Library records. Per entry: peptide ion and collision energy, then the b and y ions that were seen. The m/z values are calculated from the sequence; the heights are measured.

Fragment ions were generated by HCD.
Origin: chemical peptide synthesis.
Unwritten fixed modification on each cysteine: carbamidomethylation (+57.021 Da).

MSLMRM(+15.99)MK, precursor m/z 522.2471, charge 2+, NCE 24
456.727/1.000 [y7^2]
897.381/0.983 [b7]
912.446/0.879 [y7]
413.211/0.816 [y6^2]
147.113/0.779 [y1]
825.414/0.759 [y6]
712.330/0.597 [y5]
219.080/0.442 [b2]
581.290/0.423 [y4]
383.674/0.351 [b6^2]
766.341/0.343 [b6]
449.194/0.122 [b7^2]

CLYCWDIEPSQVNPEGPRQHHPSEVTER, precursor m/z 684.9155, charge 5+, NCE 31
878.430/1.000 [y15^2]
817.405/0.917 [y7]
761.040/0.832 [y20^3]
935.451/0.661 [y16^2]
898.322/0.548 [b6]
984.985/0.346 [y17^2]
437.185/0.311 [b3]
409.206/0.304 [y7^2]
274.122/0.297 [b2]
175.119/0.263 [y1]
597.216/0.243 [b4]
765.382/0.239 [y13^2]
585.956/0.223 [y15^3]
728.690/0.201 [y19^3]
656.993/0.195 [y17^3]
1092.531/0.195 [y19^2]
623.970/0.187 [y16^3]
699.679/0.165 [y18^3]
477.736/0.164 [y8^2]
1049.015/0.156 [y18^2]
633.320/0.148 [y5]
1011.406/0.122 [b7]
720.352/0.111 [y6]
954.464/0.086 [y8]
504.278/0.075 [y4]
510.590/0.073 [y13^3]
829.903/0.061 [y14^2]

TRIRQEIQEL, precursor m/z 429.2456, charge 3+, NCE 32
392.725/1.000 [b6^2]
513.296/0.655 [b8^2]
449.267/0.436 [b7^2]
132.102/0.357 [y1]
577.817/0.328 [b9^2]
328.204/0.032 [b5^2]
264.174/0.025 [b4^2]
258.156/0.020 [b2]
897.526/0.020 [b7]
527.341/0.014 [b4]

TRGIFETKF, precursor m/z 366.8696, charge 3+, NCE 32
428.262/1.000 [b4]
315.178/0.626 [b3]
294.181/0.365 [y2]
166.086/0.333 [y1]
395.229/0.219 [y3]
575.330/0.189 [b5]
258.156/0.154 [b2]
524.271/0.135 [y4]
671.340/0.037 [y5]
704.373/0.030 [b6]
336.174/0.026 [y5^2]

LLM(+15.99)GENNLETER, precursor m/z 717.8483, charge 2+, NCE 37
1061.486/1.000 [y9]
875.422/0.476 [y7]
405.209/0.321 [y3]
534.252/0.301 [y4]
175.119/0.273 [y1]
227.175/0.270 [b2]
647.336/0.202 [y5]
761.379/0.194 [y6]
1004.464/0.155 [y8]
1208.521/0.107 [y10]
304.162/0.076 [y2]
374.211/0.054 [b3]
604.764/0.021 [y10^2]
674.318/0.008 [b6]
431.232/0.006 [b4]

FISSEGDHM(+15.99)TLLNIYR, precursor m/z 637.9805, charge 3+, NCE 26
826.391/1.000 [y14^2]
261.160/0.144 [b2]
782.875/0.080 [y13^2]
674.838/0.042 [y11^2]
588.813/0.041 [y9^2]
882.933/0.040 [y15^2]
739.359/0.032 [y12^2]
565.309/0.032 [y4]
678.393/0.030 [y5]
892.525/0.024 [y7]
175.119/0.023 [y1]
348.192/0.015 [b3]
1039.560/0.013 [y8]
869.411/0.012 [b15^2]
338.182/0.010 [y2]

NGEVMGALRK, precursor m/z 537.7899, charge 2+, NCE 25
675.397/1.000 [y6]
301.114/0.970 [b3]
544.357/0.782 [y5]
774.465/0.697 [y7]
400.183/0.415 [b4]
172.072/0.397 [b2]
480.768/0.349 [y9^2]
452.258/0.173 [y8^2]
387.736/0.116 [y7^2]
531.223/0.087 [b5]
903.508/0.078 [y8]
416.298/0.077 [y3]
487.335/0.077 [y4]
147.113/0.068 [y1]
464.737/0.061 [b9^2]
303.214/0.055 [y2]
928.467/0.055 [b9]
960.530/0.033 [y9]
338.202/0.032 [y6^2]
659.282/0.020 [b7]
588.245/0.013 [b6]
772.366/0.008 [b8]

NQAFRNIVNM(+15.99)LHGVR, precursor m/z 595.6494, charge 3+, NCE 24
771.920/1.000 [y13^2]
243.109/0.437 [b2]
468.268/0.355 [y4]
422.725/0.348 [b7^2]
842.430/0.343 [y7]
331.209/0.321 [y3]
736.401/0.282 [y12^2]
175.119/0.264 [y1]
602.798/0.260 [b10^2]
421.719/0.248 [y7^2]
472.259/0.224 [b8^2]
844.442/0.199 [b7]
728.387/0.186 [y6]
581.352/0.164 [y5]
529.281/0.155 [b9^2]
314.146/0.139 [b3]
943.511/0.117 [b8]
731.358/0.103 [b6]
727.870/0.097 [b12^2]
234.638/0.095 [y4^2]
366.183/0.089 [b6^2]
662.867/0.087 [y11^2]
471.253/0.081 [y8^2]
364.697/0.078 [y6^2]
805.915/0.073 [b14^2]
941.499/0.066 [y8]
756.380/0.055 [b13^2]
659.340/0.055 [b11^2]
274.187/0.053 [y2]
291.180/0.040 [y5^2]

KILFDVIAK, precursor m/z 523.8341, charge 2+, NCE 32
805.482/1.000 [y7]
218.150/0.524 [y2]
918.566/0.378 [y8]
147.113/0.340 [y1]
692.398/0.319 [y6]
331.234/0.221 [y3]
716.434/0.214 [b6]
242.186/0.155 [b2]
430.302/0.146 [y4]
829.518/0.138 [b7]
545.329/0.134 [y5]
617.366/0.099 [b5]
355.270/0.077 [b3]
900.555/0.067 [b8]
502.339/0.027 [b4]
415.263/0.005 [b7^2]
403.245/0.005 [y7^2]

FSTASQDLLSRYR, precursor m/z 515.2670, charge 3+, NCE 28
655.347/1.000 [y11^2]
698.863/0.675 [y12^2]
604.823/0.356 [y10^2]
569.304/0.324 [y9^2]
235.108/0.122 [b2]
404.245/0.088 [y6^2]
525.788/0.043 [y8^2]
461.759/0.022 [y7^2]
175.119/0.012 [y1]
336.155/0.008 [b3]
807.484/0.005 [y6]
338.182/0.004 [y2]
347.703/0.004 [y5^2]
291.161/0.003 [y4^2]
581.315/0.003 [y4]
494.283/0.002 [y3]
694.399/0.002 [y5]
407.193/0.002 [b4]
737.310/0.001 [b7]

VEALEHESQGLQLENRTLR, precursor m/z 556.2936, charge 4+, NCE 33
665.352/1.000 [y17^3]
772.413/0.913 [y13^2]
560.964/0.792 [y14^3]
707.892/0.757 [y12^2]
840.942/0.609 [y14^2]
229.118/0.385 [b2]
905.464/0.356 [y15^2]
600.346/0.273 [y10^2]
175.119/0.192 [y1]
641.673/0.157 [y16^3]
664.376/0.152 [y11^2]
515.294/0.125 [y8^2]
603.978/0.109 [y15^3]
330.201/0.101 [y5^2]
962.006/0.067 [y16^2]
300.155/0.054 [b3]
571.836/0.024 [y9^2]
288.203/0.019 [y2]

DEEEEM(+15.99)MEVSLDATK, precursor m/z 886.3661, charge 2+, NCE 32
634.341/1.000 [y6]
245.077/0.871 [b2]
862.452/0.582 [y8]
733.409/0.535 [y7]
434.225/0.465 [y4]
374.119/0.464 [b3]
993.492/0.398 [y9]
1140.527/0.388 [y10]
319.198/0.311 [y3]
147.113/0.299 [y1]
547.309/0.260 [y5]
1269.570/0.245 [y11]
248.160/0.234 [y2]
503.162/0.205 [b4]
632.205/0.167 [b5]
1398.613/0.074 [y12]
779.240/0.064 [b6]

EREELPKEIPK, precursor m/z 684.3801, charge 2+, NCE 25
244.166/1.000 [y2]
1124.595/0.766 [b9]
562.801/0.227 [b9^2]
619.859/0.178 [y10^2]
1011.511/0.177 [b8]
657.320/0.129 [b5]
357.250/0.115 [y3]
506.259/0.115 [b8^2]
611.327/0.067 [b10^2]
147.113/0.060 [y1]
882.468/0.057 [b7]
711.440/0.051 [y6]
486.292/0.032 [y4]
441.738/0.029 [b7^2]
286.151/0.027 [b2]
544.236/0.026 [b4]

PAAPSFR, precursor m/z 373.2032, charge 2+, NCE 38
169.097/1.000 [b2]
175.119/0.957 [y1]
648.346/0.883 [y6]
506.272/0.647 [y4]
577.309/0.455 [y5]
240.134/0.195 [b3]
409.219/0.143 [y3]
253.640/0.127 [y4^2]
322.187/0.096 [y2]